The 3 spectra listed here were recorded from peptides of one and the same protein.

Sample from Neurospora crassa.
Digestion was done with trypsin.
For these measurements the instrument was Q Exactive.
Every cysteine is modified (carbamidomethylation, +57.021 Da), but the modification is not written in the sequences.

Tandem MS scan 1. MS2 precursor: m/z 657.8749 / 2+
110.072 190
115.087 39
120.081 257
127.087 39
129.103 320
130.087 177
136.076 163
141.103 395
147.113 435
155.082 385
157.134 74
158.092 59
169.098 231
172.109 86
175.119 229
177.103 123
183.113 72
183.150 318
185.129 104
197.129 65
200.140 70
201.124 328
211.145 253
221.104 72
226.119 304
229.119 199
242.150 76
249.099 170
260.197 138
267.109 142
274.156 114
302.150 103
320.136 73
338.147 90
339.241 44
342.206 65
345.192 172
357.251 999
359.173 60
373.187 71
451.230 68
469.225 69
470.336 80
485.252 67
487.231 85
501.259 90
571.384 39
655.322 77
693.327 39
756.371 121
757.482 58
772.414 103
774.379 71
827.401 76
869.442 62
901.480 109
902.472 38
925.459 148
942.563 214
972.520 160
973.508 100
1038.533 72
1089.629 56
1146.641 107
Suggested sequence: APGFGGASVTIPLK
Confidence: 0.99
Other possibilities: none
Labelled peaks:
110.072 190 unknown
115.087 39 unknown
120.081 257 imm(F)
127.087 39 internal PG-CO
129.103 320 y1-H2O+
130.087 177 y1-NH3+
136.076 163 unknown
141.103 395 a2+
147.113 435 y1+
155.082 385 internal PG
157.134 74 unknown
158.092 59 unknown
169.098 231 b2+
172.109 86 unknown
175.119 229 unknown
177.103 123 unknown
183.113 72 internal VT-H2O
183.150 318 internal IP-CO
185.129 104 unknown
197.129 65 unknown
200.140 70 unknown
201.124 328 internal VT
211.145 253 internal IP
221.104 72 unknown
226.119 304 b3+
229.119 199 unknown
242.150 76 unknown
249.099 170 unknown
260.197 138 y2+
267.109 142 unknown
274.156 114 unknown
302.150 103 internal PGF
320.136 73 unknown
338.147 90 unknown
339.241 44 y3-H2O+
342.206 65 unknown
345.192 172 a4+
357.251 999 y3+
359.173 60 internal PGFG
373.187 71 b4+
451.230 68 unknown
469.225 69 b6-H2O+
470.336 80 y4+
485.252 67 unknown
487.231 85 b6+
501.259 90 unknown
571.384 39 y5+
655.322 77 unknown
693.327 39 unknown
756.371 121 unknown
757.482 58 y7+
772.414 103 unknown
774.379 71 unknown
827.401 76 b10-H2O+
869.442 62 unknown
901.480 109 unknown
902.472 38 unknown
925.459 148 unknown
942.563 214 y10+
972.520 160 unknown
973.508 100 unknown
1038.533 72 unknown
1089.629 56 y11+
1146.641 107 unknown

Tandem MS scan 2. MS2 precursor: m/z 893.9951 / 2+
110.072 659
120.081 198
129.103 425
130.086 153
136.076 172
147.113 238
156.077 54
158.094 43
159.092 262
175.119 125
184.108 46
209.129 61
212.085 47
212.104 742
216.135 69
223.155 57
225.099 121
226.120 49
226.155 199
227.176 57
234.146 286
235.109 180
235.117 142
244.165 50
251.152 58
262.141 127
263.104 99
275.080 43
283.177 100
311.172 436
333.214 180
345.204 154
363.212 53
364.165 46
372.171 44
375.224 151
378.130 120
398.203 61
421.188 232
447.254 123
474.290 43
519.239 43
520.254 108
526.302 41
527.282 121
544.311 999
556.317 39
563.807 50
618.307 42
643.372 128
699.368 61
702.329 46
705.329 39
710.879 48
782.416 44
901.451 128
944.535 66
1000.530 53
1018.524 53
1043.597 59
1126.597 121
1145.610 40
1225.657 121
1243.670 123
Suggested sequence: KPHSFFVSLTVPNVSK
Confidence: 0.99
Other possibilities: none
Labelled peaks:
110.072 659 imm(H)
120.081 198 imm(F)
129.103 425 y1-H2O+
130.086 153 y1-NH3+
136.076 172 unknown
147.113 238 y1+
156.077 54 unknown
158.094 43 unknown
159.092 262 unknown
175.119 125 unknown
184.108 46 internal PN-CO
209.129 61 b2-NH3+
212.085 47 unknown
212.104 742 internal PN
216.135 69 y2-H2O+
223.155 57 unknown
225.099 121 internal HS
226.120 49 unknown
226.155 199 b2+
227.176 57 unknown
234.146 286 y2+
235.109 180 unknown
235.117 142 internal PH
244.165 50 unknown
251.152 58 unknown
262.141 127 unknown
263.104 99 unknown
275.080 43 unknown
283.177 100 unknown
311.172 436 internal VPN
333.214 180 y3+
345.204 154 b3-H2O+
363.212 53 b3+
364.165 46 unknown
372.171 44 unknown
375.224 151 unknown
378.130 120 unknown
398.203 61 internal PNVS
421.188 232 unknown
447.254 123 y4+
474.290 43 unknown
519.239 43 unknown
520.254 108 unknown
526.302 41 y5-H2O+
527.282 121 y5-NH3+
544.311 999 y5+
556.317 39 unknown
563.807 50 b10-H2O++
618.307 42 unknown
643.372 128 y6+
699.368 61 unknown
702.329 46 unknown
705.329 39 unknown
710.879 48 unknown
782.416 44 unknown
901.451 128 unknown
944.535 66 y9+
1000.530 53 unknown
1018.524 53 unknown
1043.597 59 y10+
1126.597 121 b10-H2O+
1145.610 40 unknown
1225.657 121 b11-H2O+
1243.670 123 b11+

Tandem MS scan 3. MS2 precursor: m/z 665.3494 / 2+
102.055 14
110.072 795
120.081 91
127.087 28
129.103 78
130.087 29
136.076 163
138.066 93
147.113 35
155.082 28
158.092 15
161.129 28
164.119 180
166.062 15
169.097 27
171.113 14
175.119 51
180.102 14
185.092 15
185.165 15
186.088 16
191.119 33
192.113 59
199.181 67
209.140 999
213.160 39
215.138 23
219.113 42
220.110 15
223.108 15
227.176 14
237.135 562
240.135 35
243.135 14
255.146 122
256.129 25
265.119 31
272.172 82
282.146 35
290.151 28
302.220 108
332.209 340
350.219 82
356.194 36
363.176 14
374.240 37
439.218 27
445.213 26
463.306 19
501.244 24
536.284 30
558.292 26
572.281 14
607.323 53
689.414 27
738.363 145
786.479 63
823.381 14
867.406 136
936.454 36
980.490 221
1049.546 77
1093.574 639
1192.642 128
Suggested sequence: HVLLEMAYTPR
Confidence: 0.99
Other possibilities: none
Labelled peaks:
102.055 14 imm(E)
110.072 795 imm(H)
120.081 91 unknown
127.087 28 unknown
129.103 78 unknown
130.087 29 unknown
136.076 163 imm(Y)
138.066 93 unknown
147.113 35 unknown
155.082 28 unknown
158.092 15 y1-NH3+
161.129 28 unknown
164.119 180 unknown
166.062 15 unknown
169.097 27 unknown
171.113 14 unknown
175.119 51 y1+
180.102 14 unknown
185.092 15 unknown
185.165 15 internal VL-CO
186.088 16 unknown
191.119 33 unknown
192.113 59 unknown
199.181 67 internal LL-CO
209.140 999 a2+
213.160 39 internal VL
215.138 23 internal LE-CO
219.113 42 unknown
220.110 15 unknown
223.108 15 unknown
227.176 14 internal LL
237.135 562 b2+
240.135 35 unknown
243.135 14 internal LE
255.146 122 y2-NH3+
256.129 25 unknown
265.119 31 internal YT
272.172 82 y2+
282.146 35 unknown
290.151 28 unknown
302.220 108 unknown
332.209 340 b3-H2O+
350.219 82 b3+
356.194 36 y3-NH3+
363.176 14 unknown
374.240 37 unknown
439.218 27 unknown
445.213 26 internal LEMA
463.306 19 b4+
501.244 24 unknown
536.284 30 y4+
558.292 26 unknown
572.281 14 unknown
607.323 53 y5+
689.414 27 unknown
738.363 145 y6+
786.479 63 unknown
823.381 14 unknown
867.406 136 y7+
936.454 36 unknown
980.490 221 y8+
1049.546 77 unknown
1093.574 639 y9+
1192.642 128 y10+

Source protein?
Pentafunctional AROM polypeptide (aro-1, Q8X071).